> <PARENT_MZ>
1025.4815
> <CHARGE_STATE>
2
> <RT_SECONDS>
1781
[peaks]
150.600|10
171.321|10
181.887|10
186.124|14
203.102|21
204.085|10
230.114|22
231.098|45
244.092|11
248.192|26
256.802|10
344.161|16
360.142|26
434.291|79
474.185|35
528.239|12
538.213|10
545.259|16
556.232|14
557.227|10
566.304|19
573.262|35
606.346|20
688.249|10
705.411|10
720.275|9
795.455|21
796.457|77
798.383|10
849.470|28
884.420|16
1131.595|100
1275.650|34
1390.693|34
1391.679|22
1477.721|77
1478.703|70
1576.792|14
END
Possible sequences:
1) TEENVSDGSPNAGSVEQTPK[Label:2H(4)], probability 0.99
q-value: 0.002 | Protein: Cyclin-dependent kinase inhibitor 1B (CDKN1B, P46527) | Order not shown by the fragments: T1-E2, G8-S9, P10-A12, G13-S14, E16-T18, P19-K20
Fragment annotation:
| m/z | ion |
|---|---|
| 248.192 | y2+ |
| 606.346 | y5+ |
| 705.411 | y6+ |
| 849.470 | y8+ |
| 1131.595 | y11+ |
| 566.304 | y11++ |
| 1275.650 | y13+ |
| 1390.693 | y14+ |
| 1477.721 | y15+ |
| 1576.792 | y16+ |
| 231.098 | b2+ |
| 360.142 | b3+ |
| 474.185 | b4+ |
| 573.262 | b5+ |
| 556.232 | b5-NH3+ |
| 203.102 | a2+ |
| 545.259 | a5+ |
| 230.114 | QT internal |
| 244.092 | EN internal |

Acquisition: Sample species: Homo sapiens. Sample details: strain: HAP1; material: cells; dose: 5 µM; time: 4 hours; extract: diGly (ubiquitin remnant) peptide enrichment. Protease: trypsin. The instrument was Q Exactive Plus, and the fragmentation method was HCD.